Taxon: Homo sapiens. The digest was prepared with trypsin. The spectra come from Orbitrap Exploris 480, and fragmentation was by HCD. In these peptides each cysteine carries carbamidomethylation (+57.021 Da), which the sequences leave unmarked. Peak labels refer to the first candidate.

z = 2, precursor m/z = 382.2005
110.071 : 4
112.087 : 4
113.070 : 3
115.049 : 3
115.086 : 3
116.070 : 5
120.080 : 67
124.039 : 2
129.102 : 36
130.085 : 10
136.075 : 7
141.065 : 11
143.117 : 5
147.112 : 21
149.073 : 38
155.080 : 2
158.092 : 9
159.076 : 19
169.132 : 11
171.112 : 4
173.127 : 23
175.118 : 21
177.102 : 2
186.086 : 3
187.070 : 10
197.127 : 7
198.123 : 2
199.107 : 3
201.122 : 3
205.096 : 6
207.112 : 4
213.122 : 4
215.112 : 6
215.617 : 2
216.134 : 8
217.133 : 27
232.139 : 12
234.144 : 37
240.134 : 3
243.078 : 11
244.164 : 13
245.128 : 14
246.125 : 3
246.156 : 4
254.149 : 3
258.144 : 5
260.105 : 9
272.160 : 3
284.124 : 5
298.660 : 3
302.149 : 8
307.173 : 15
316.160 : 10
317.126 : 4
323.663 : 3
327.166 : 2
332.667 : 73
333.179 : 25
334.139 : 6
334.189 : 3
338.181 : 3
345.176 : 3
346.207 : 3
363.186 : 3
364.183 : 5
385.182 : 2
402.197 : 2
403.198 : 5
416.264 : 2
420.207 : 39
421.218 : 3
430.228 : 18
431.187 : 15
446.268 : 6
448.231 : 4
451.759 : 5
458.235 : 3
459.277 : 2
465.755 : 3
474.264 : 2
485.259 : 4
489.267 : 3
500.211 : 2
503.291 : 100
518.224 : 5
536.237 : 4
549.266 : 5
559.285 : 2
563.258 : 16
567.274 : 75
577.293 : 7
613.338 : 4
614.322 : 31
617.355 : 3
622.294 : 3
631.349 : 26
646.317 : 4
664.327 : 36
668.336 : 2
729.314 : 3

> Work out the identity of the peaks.
147.112 [y1], 234.144 [y2], 363.186 [y3], 420.207 [y4], 567.274 [y5], 664.327 [y6], 332.667 [y6^2+], 197.127 [b2], 129.102 [y1-H2O], 130.085 [y1-NH3], 216.134 [y2-H2O], 345.176 [y3-H2O], 402.197 [y4-H2O], 549.266 [y5-H2O], 646.317 [y6-H2O], 323.663 [y6-H2O^2+], 169.132 [a2], 302.149 [internal PFG], 334.139 [internal FGE], 431.187 [internal PFGE], 518.224 [internal PFGES], 120.080 [F immonium]

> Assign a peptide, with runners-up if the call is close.
* VPFGESK | 99%

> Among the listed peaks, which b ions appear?
b2.

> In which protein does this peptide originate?
Probable helicase senataxin (SETX, Q7Z333), residues 1674 to 1680.

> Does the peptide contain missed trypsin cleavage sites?
None were missed.